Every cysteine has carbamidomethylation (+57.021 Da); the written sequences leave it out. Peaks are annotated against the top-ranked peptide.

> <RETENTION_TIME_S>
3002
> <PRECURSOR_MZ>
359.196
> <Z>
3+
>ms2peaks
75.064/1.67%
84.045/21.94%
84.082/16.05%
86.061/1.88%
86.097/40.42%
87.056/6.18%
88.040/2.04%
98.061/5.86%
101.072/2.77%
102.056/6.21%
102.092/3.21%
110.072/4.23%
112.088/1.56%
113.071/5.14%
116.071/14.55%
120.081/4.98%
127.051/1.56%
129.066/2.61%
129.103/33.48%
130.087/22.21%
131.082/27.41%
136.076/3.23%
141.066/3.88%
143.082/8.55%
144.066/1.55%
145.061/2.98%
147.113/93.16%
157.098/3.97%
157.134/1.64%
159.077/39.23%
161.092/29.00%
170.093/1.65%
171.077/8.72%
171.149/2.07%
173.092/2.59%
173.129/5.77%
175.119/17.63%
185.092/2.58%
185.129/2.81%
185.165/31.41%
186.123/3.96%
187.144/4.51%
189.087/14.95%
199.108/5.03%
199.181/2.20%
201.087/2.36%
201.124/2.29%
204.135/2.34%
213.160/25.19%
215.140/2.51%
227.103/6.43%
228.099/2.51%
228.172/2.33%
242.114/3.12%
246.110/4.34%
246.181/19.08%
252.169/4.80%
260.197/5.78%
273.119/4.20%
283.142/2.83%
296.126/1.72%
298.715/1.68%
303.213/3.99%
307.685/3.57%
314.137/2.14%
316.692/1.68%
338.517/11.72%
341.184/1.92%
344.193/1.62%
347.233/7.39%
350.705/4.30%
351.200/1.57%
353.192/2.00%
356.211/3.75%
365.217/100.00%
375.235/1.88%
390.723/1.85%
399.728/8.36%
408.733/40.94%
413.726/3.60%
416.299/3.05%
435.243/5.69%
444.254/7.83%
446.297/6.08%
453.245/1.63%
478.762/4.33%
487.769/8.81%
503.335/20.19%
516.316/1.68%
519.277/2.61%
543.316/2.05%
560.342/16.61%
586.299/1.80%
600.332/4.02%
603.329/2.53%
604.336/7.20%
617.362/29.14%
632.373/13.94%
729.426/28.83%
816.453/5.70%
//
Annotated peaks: 84.045 is E-H2O immonium, 84.082 is K-NH3 immonium, 86.097 is L/I immonium, 102.056 is E immonium, 112.088 is R-NH3 immonium, 161.092 is a2, 171.077 is b2-H2O, 175.119 is y1, 189.087 is b2, 228.099 is int(SAS-H2O), 242.114 is b3-H2O, 246.110 is int(SAS), 252.169 is y4(2+), 296.126 is int(SPE-H2O), 303.213 is y2, 307.685 is y5-H2O(2+), 314.137 is int(SPE), 316.692 is y5(2+), 353.192 is precursor-H2O(3+), 356.211 is y6-H2O(2+), 365.217 is y6(2+), 399.728 is y7-H2O(2+), 408.733 is y7(2+), 416.299 is y3, 435.243 is y8-H2O(2+), 444.254 is y8(2+), 478.762 is y9-H2O(2+), 487.769 is y9(2+), 503.335 is y4, 632.373 is y5, 729.426 is y6, 816.453 is y7
Candidates: {"TSASPESLKR": 0.99}
Bonds covered: 9 of 9 | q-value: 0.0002

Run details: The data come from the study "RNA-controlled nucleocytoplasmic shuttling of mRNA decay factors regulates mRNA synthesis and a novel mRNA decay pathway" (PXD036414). The sample was taken from Saccharomyces cerevisiae. Sample conditions: treatment: anti-FLAG pull-down (bait Xrn1-FLAG); extract: SDS-PAGE in-gel tryptic digest. The digest was prepared with trypsin. The instrument in this experiment was Q Exactive; ions were fragmented by HCD.